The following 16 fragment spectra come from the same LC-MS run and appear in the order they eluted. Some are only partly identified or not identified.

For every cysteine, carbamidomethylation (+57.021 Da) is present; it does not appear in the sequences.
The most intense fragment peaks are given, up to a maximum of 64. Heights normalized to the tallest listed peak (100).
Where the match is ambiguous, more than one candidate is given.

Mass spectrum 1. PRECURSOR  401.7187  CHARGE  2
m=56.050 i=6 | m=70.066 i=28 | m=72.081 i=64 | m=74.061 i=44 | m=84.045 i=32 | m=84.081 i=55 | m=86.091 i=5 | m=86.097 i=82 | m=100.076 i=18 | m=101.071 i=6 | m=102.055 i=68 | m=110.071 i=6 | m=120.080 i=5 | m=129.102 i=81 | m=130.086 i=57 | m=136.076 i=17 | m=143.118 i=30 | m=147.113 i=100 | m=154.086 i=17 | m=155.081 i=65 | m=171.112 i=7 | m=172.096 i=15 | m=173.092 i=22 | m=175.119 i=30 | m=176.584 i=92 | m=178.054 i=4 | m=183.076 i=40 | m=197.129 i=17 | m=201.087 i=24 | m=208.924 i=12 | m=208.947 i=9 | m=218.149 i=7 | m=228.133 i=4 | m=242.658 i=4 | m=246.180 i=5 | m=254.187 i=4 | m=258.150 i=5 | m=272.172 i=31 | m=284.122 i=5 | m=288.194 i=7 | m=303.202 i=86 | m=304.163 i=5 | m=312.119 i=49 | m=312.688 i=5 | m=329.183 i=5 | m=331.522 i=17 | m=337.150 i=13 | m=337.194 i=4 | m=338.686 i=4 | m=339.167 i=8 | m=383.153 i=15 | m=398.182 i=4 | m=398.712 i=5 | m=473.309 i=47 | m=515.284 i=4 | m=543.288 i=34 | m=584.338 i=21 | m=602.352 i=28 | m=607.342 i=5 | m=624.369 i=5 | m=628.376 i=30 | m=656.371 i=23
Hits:
1. EAEAVGVK [95%]
Chemical formula: C34H59N9O13
Error: -0.5 ppm
Matched intensity: 54%
Fragment assignments: 147.113 = y1, 303.202 = y3, 129.102 = y1-H2O, 102.055 = a1, 72.081 = imm(V), 130.086 = y1-NH3, 84.081 = imm(K-NH3), 312.119 = b3-H2O, 473.309 = y5, 183.076 = b2-H2O, 84.045 = imm(E-H2O), 143.118 = int(AV-CO), 602.352 = y6, 201.087 = b2, 173.092 = a2, 584.338 = y6-H2O, 383.153 = b4-H2O, 171.112 = int(AV), 246.180 = y2, 337.194 = y7²⁺, 228.133 = int(AVG)

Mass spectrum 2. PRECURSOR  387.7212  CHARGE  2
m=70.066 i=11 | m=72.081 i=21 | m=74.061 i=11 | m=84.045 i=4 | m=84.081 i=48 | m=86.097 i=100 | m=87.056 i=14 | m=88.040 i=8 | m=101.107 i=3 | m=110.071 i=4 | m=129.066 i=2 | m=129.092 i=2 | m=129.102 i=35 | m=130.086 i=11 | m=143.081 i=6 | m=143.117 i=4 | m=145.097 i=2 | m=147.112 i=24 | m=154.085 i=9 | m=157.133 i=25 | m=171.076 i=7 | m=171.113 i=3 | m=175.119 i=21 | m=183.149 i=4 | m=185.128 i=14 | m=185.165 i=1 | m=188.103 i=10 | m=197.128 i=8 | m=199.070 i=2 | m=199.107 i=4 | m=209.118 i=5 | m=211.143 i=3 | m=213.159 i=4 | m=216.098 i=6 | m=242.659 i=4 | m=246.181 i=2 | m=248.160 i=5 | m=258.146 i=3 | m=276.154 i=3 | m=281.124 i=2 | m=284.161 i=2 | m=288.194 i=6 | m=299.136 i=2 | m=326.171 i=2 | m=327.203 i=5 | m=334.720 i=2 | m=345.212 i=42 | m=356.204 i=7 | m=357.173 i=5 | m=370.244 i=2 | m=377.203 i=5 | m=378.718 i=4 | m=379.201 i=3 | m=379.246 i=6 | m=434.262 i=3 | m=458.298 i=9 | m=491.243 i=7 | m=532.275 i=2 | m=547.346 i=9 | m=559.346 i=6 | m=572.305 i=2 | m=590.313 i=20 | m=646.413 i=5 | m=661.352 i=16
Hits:
1. LAVNTEK [98%]
Chemical formula: C33H59N9O12
Error: -0.6 ppm
Matched intensity: 63%
Fragment assignments: 86.097 = imm(L/I), 84.081 = imm(K-NH3), 129.102 = y1-H2O, 157.133 = a2, 147.112 = y1, 72.081 = imm(V), 590.313 = y5, 661.352 = y6, 185.128 = b2, 87.056 = imm(N), 130.086 = y1-NH3, 74.061 = imm(T), 188.103 = int(NT-CO), 491.243 = y4, 216.098 = int(NT), 377.203 = y3, 143.117 = int(AV-CO), 84.045 = imm(E-H2O), 378.718 = parent-H2O²⁺, 171.113 = int(AV), 276.154 = y2, 258.146 = y2-H2O, 101.107 = imm(K), 572.305 = y5-H2O

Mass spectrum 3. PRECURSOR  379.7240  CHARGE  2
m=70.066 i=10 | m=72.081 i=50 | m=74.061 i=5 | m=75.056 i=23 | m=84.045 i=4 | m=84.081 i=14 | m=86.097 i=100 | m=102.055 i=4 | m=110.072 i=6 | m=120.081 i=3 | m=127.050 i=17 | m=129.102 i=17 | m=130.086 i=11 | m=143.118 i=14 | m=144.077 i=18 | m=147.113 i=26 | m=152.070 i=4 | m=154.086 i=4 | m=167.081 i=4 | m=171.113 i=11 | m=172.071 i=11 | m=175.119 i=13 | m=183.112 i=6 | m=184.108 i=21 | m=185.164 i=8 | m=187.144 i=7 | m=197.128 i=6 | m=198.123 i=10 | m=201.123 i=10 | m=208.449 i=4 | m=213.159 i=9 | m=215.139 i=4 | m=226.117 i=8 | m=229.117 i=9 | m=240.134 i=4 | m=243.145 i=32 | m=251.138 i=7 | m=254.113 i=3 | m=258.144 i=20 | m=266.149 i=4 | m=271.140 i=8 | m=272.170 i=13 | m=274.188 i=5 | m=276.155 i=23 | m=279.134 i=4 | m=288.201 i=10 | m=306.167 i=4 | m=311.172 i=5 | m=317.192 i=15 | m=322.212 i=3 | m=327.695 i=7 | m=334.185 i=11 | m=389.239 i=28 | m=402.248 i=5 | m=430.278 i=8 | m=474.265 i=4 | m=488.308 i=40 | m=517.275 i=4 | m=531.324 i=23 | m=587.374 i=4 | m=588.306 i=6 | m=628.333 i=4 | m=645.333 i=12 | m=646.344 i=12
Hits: unassigned

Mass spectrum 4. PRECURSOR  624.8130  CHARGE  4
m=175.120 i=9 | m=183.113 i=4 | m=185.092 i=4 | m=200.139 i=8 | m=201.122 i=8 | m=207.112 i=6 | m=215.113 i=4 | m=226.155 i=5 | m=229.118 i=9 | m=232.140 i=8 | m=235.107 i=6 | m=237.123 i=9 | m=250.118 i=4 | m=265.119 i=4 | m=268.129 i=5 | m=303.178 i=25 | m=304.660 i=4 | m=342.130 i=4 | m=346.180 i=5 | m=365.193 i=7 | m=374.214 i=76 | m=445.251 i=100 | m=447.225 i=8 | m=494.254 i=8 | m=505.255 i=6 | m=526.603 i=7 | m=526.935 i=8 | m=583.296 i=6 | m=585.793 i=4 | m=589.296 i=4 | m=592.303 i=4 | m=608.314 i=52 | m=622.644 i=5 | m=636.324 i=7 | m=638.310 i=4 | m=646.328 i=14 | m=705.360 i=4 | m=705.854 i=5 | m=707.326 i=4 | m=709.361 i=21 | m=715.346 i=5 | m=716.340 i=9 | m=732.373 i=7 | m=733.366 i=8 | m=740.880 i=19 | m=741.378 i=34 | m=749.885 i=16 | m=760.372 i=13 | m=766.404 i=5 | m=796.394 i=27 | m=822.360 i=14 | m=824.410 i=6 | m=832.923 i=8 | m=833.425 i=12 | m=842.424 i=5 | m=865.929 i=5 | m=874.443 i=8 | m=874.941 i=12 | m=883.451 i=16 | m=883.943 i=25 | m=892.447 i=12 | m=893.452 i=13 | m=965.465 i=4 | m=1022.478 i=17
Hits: not identified

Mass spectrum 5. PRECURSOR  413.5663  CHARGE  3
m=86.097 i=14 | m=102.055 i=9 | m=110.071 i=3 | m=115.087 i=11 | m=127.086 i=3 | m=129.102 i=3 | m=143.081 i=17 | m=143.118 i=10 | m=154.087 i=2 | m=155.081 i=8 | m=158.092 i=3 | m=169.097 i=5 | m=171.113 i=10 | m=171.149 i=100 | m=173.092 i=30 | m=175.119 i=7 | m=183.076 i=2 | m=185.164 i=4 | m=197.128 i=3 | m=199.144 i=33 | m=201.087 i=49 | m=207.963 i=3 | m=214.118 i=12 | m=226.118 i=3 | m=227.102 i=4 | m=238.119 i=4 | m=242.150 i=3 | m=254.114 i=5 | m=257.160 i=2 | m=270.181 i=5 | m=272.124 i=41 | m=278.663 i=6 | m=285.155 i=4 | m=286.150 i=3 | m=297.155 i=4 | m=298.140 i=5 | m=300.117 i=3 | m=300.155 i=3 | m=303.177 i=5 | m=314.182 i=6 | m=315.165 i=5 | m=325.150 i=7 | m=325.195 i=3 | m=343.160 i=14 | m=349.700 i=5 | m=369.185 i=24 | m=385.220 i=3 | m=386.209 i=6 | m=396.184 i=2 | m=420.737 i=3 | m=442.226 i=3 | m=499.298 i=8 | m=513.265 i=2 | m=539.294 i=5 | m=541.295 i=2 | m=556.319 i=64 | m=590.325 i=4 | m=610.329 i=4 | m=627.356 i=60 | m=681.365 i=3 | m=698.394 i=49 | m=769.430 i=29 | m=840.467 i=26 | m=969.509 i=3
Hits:
1. GDAALLAAVNAPR [50%]
Fragment assignments: 556.319 = y5, 627.356 = y6, 698.394 = y7, 86.097 = imm(L/I), 175.119 = y1, 314.182 = y6²⁺, 278.663 = y5²⁺, 539.294 = y5-NH3, 349.700 = y7²⁺, 285.155 = int(AVN), 610.329 = y6-NH3, 681.365 = y7-NH3, 325.195 = y3-H2O, 242.150 = int(AAV), 158.092 = y1-NH3, 541.295 = b6

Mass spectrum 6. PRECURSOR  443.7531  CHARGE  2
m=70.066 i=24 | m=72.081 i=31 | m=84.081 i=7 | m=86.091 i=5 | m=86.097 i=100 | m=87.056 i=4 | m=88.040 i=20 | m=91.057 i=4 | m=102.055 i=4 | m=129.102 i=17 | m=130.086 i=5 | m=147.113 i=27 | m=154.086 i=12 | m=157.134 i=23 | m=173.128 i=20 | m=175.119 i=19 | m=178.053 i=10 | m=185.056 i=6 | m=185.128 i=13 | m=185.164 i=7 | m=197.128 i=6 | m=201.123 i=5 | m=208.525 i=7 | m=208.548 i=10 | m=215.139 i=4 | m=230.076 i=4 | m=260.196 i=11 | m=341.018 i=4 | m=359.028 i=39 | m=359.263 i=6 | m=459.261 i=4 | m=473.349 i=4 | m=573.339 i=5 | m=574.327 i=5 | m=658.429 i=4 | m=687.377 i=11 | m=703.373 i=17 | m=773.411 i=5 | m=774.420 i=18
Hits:
1. LAAGEANIK [85%]
Chemical formula: C38H67N11O13
Error: -0.4 ppm
Matched intensity: 42%
Fragment assignments: 86.097 = imm(L/I), 147.113 = y1, 157.134 = a2, 129.102 = y1-H2O, 185.128 = b2, 260.196 = y2, 84.081 = imm(K-NH3), 130.086 = y1-NH3, 773.411 = y8, 574.327 = y5, 87.056 = imm(N), 102.055 = imm(E)

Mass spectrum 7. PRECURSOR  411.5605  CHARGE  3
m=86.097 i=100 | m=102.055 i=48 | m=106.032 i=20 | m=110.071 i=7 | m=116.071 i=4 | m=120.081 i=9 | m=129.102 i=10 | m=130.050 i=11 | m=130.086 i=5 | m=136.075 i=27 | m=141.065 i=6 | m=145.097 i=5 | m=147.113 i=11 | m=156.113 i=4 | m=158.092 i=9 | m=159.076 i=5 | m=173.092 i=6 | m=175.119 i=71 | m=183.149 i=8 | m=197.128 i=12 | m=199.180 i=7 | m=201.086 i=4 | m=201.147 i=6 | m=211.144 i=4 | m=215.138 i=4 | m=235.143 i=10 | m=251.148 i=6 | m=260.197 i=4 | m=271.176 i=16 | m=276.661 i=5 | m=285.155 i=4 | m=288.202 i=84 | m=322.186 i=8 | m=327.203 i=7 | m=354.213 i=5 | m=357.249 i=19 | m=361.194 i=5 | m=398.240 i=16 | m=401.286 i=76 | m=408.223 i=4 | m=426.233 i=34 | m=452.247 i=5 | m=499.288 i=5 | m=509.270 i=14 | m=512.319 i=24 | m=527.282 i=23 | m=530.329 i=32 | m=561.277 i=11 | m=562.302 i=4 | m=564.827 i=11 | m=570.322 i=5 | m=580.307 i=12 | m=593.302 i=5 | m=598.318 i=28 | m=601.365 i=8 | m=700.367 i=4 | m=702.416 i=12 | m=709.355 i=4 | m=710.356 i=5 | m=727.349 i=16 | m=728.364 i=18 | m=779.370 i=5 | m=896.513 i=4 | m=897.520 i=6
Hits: unassigned

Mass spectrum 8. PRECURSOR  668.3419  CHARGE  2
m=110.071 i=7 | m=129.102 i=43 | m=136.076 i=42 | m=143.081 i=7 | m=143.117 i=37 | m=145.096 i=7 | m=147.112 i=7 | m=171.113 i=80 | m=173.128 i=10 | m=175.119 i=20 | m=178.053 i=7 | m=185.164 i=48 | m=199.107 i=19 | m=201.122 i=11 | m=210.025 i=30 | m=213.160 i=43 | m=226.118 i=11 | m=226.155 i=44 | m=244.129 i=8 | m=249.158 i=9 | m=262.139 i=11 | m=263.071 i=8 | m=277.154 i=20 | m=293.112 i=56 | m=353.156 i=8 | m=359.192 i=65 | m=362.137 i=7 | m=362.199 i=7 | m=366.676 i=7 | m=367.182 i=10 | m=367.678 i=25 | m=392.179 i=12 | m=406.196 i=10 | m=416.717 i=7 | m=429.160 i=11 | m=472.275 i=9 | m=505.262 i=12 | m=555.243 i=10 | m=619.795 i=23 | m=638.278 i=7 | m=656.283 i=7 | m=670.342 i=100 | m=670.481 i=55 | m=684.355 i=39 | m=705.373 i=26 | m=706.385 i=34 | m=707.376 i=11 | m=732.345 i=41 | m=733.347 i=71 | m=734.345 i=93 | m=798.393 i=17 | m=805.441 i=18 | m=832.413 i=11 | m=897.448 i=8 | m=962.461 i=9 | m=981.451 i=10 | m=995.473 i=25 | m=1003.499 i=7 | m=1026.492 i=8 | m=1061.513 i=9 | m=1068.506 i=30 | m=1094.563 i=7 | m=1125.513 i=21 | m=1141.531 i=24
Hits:
1. VAVDM(ox)VTELQSK [35%]
2. VLYEVPAM(ox)QGGR [10%]
More than one sequence is compatible with the scan.
Fragment assignments (top candidate): 171.113 = b2, 129.102 = y1-H2O, 732.345 = b7, 143.117 = a2, 705.373 = y6, 362.199 = y3, 147.112 = y1

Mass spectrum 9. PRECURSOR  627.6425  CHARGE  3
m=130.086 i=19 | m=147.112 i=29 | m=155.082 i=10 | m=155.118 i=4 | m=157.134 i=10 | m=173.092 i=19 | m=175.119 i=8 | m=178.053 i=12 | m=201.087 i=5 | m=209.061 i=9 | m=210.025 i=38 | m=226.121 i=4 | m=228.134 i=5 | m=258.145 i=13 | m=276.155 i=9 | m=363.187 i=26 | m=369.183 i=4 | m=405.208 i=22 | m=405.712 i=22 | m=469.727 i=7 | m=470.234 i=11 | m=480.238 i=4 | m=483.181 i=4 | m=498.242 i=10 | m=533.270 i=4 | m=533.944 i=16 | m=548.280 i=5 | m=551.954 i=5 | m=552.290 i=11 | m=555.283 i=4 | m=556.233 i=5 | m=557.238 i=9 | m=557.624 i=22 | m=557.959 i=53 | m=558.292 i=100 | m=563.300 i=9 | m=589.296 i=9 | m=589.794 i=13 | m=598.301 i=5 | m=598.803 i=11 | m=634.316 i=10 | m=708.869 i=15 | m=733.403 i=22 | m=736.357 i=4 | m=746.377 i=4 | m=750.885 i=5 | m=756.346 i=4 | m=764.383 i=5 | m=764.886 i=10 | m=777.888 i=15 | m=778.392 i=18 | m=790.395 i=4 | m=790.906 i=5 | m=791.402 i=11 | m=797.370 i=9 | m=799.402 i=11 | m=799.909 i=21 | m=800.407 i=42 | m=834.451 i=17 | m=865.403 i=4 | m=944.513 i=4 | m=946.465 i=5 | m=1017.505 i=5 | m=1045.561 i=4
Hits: unknown

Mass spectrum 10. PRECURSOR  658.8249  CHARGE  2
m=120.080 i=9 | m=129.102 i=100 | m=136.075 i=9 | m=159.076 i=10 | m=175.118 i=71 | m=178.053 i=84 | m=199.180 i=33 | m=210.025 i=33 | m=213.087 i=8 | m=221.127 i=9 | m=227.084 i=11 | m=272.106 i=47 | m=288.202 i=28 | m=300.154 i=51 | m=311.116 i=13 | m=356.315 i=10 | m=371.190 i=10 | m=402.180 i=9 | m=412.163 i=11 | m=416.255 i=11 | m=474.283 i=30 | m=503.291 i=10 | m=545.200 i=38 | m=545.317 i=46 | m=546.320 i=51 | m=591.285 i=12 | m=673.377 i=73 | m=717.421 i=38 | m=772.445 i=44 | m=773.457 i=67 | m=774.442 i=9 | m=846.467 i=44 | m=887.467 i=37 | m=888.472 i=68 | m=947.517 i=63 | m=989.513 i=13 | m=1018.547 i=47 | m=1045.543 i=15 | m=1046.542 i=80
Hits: unknown
Several fragments fit a peptide of similar m/z: ADIATETLSAGLR (2+), giving 175.118 = y1, 288.202 = y2, 300.154 = b3, 371.190 = b4, 503.291 = y5, 717.421 = y7, 846.467 = y8, 947.517 = y9, 1018.547 = y10

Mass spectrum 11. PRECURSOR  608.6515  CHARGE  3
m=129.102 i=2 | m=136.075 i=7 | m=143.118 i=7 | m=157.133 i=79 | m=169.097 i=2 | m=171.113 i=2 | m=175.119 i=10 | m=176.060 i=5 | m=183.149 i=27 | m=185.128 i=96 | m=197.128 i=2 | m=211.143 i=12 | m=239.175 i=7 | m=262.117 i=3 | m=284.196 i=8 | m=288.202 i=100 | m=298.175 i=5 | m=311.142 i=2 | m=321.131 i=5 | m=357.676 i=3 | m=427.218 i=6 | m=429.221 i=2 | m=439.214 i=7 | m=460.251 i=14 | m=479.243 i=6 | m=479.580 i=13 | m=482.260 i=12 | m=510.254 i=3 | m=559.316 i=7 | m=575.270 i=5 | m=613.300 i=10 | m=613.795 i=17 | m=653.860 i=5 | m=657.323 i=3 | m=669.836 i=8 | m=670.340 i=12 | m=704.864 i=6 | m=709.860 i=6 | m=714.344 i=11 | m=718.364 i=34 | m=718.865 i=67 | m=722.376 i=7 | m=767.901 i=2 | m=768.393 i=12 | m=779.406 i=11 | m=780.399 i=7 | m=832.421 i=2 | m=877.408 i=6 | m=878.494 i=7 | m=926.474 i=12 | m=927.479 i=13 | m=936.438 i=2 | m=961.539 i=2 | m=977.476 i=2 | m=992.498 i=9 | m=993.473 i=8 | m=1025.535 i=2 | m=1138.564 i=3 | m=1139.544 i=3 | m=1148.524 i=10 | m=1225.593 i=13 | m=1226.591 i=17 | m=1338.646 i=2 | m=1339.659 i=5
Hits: no peptide assigned

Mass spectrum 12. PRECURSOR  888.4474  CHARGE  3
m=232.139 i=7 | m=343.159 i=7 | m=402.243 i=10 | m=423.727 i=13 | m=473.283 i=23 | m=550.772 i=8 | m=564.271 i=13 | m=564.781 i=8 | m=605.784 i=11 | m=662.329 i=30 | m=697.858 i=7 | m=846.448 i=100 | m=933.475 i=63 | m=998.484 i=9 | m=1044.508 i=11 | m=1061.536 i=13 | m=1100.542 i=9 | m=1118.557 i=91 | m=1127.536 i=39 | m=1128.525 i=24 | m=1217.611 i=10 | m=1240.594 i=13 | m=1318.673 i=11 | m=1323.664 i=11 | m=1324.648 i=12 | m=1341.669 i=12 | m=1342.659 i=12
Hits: no confident match

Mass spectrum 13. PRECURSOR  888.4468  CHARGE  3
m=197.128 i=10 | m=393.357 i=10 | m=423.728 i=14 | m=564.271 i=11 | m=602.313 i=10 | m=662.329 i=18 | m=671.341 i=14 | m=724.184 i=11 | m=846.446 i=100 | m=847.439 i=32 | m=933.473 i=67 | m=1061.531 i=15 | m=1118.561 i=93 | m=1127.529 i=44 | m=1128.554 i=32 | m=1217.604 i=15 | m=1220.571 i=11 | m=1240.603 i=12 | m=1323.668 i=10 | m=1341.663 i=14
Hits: no peptide assigned

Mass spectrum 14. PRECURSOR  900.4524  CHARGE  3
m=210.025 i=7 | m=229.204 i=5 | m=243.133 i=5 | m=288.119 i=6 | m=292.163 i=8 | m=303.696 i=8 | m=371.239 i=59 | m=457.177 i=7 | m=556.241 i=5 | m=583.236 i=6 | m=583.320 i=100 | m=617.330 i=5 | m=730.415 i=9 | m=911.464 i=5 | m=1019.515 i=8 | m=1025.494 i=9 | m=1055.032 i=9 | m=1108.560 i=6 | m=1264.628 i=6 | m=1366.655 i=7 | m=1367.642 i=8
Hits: unknown

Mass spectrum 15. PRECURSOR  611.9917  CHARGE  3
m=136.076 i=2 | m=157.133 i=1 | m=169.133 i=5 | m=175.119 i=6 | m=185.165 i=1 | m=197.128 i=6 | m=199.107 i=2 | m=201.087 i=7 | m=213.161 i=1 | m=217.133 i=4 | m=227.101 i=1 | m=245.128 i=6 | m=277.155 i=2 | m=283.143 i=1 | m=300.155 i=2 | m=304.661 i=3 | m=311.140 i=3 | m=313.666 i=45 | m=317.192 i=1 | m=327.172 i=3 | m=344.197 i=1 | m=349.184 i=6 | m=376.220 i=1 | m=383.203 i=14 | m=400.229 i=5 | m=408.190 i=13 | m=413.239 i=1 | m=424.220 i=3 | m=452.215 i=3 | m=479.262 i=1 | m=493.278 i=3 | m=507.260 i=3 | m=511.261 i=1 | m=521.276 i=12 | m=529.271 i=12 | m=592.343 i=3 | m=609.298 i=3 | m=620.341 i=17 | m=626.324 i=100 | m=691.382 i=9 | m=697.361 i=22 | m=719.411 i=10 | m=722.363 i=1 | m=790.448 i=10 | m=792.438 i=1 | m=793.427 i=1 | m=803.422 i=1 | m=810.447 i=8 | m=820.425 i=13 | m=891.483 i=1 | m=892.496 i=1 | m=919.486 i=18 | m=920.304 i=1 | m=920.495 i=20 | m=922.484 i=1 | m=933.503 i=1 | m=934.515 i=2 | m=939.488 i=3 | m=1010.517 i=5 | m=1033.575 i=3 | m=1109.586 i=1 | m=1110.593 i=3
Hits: no peptide assigned

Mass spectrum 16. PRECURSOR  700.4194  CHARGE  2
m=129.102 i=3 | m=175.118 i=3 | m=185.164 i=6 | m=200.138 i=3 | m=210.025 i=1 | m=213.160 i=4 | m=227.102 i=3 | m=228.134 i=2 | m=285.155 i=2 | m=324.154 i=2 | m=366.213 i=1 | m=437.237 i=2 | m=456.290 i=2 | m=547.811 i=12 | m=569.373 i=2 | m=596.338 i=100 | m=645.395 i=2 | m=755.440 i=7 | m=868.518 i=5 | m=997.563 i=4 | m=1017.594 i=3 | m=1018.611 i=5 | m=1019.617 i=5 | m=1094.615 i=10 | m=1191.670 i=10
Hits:
1. TIRALAELPFLR [40%]
Fragment assignments: 547.811 = b10-H2O²⁺, 1094.615 = b10-H2O, 755.440 = b7, 868.518 = b8, 175.118 = y1, 645.395 = y5

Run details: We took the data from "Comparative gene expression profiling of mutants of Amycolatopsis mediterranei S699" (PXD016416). Source species: Amycolatopsis mediterranei S699. Sample conditions: material: cells. Protease used: trypsin. Note that the instrument was Q Exactive.